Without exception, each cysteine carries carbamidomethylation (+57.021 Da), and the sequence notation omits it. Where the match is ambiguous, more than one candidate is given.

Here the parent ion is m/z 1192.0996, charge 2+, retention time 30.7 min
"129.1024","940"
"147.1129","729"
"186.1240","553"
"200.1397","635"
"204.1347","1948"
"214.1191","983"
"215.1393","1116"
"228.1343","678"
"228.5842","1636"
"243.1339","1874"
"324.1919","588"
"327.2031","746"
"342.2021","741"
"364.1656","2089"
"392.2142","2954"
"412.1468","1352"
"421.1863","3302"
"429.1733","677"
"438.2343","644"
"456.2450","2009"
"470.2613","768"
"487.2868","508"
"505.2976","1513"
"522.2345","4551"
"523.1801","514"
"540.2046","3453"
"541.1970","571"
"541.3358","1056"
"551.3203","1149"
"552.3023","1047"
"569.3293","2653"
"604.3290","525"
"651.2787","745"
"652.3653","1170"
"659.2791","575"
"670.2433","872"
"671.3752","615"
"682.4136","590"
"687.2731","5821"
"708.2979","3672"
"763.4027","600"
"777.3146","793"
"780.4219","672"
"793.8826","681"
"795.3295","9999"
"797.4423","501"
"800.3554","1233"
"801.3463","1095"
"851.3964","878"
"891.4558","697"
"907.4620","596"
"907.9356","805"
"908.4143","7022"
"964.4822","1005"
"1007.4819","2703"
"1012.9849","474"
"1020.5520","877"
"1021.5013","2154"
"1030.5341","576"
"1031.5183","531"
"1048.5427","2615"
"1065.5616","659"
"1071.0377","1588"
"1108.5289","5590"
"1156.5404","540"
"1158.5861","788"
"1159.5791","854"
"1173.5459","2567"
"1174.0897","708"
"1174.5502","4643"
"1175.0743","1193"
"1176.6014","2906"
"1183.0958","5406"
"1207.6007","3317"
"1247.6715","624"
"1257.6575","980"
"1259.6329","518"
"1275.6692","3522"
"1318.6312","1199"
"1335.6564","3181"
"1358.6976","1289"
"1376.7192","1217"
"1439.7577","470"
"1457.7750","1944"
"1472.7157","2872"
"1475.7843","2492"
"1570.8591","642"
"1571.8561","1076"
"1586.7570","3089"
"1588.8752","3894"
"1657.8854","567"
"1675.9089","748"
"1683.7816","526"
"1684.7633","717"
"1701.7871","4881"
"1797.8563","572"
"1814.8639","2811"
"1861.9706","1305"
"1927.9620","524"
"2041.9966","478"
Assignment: ELVNLIDNHQVTVISGETGCGK
Assignment confidence: secure
Modified residues: only the fixed ones
Intensity explained: 76%
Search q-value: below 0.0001
From protein: ATP-dependent DNA/RNA helicase DHX36 (DHX36, Q9H2U1)
Position in protein: 215-236
Order not shown by the fragments: E1-L2
Peaks accounted for: 147.1129 -> y1 | 204.1347 -> y2 | 364.1656 -> y3 | 421.1863 -> y4 | 522.2345 -> y5 | 651.2787 -> y6 | 708.2979 -> y7 | 795.3295 -> y8 | 908.4143 -> y9 | 1007.4819 -> y10 | 1108.5289 -> y11 | 1207.6007 -> y12 | 1335.6564 -> y13 | 1472.7157 -> y14 | 1586.7570 -> y15 | 793.8826 -> y15²⁺ | 1701.7871 -> y16 | 851.3964 -> y16²⁺ | 1814.8639 -> y17 | 907.9356 -> y17²⁺ | 1927.9620 -> y18 | 964.4822 -> y18²⁺ | 2041.9966 -> y19 | 1021.5013 -> y19²⁺ | 1071.0377 -> y20²⁺ | 243.1339 -> b2 | 342.2021 -> b3 | 456.2450 -> b4 | 569.3293 -> b5 | 682.4136 -> b6 | 797.4423 -> b7 | 1048.5427 -> b9 | 1176.6014 -> b10 | 1275.6692 -> b11 | 1376.7192 -> b12 | 1475.7843 -> b13 | 1588.8752 -> b14 | 1675.9089 -> b15 | 1861.9706 -> b17 | 129.1024 -> y1-H2O | 186.1240 -> y2-H2O | 777.3146 -> y8-H2O | 1318.6312 -> y13-NH3 | 1683.7816 -> y16-H2O | 1684.7633 -> y16-NH3 | 1797.8563 -> y17-NH3 | 1012.9849 -> y19-NH3²⁺ | 324.1919 -> b3-H2O | 438.2343 -> b4-H2O | 551.3203 -> b5-H2O | 552.3023 -> b5-NH3 | 1030.5341 -> b9-H2O | 1031.5183 -> b9-NH3 | 1158.5861 -> b10-H2O | 1159.5791 -> b10-NH3 | 1257.6575 -> b11-H2O | 1358.6976 -> b12-H2O | 1457.7750 -> b13-H2O | 1570.8591 -> b14-H2O | 1571.8561 -> b14-NH3 | 1657.8854 -> b15-H2O | 215.1393 -> a2 | 541.3358 -> a5 | 1020.5520 -> a9 | 1247.6715 -> a11 | 1183.0958 -> p-H2O²⁺ | 200.1397 -> int(NL-CO) | 214.1191 -> int(VN) | 228.1343 -> int(NL) | 327.2031 -> int(LVN)

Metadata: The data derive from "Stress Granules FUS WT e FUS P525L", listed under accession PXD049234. Sample organism: Homo sapiens. Recorded for this sample: material: stress granule immunoprecipitate; genotype: FUS P525L; treatment: anti-GFP pull-down (GFP-G3BP1); stress: sodium arsenite 0.5 mM. Protein digestion was performed with trypsin. Setup: Orbitrap Exploris 480, HCD.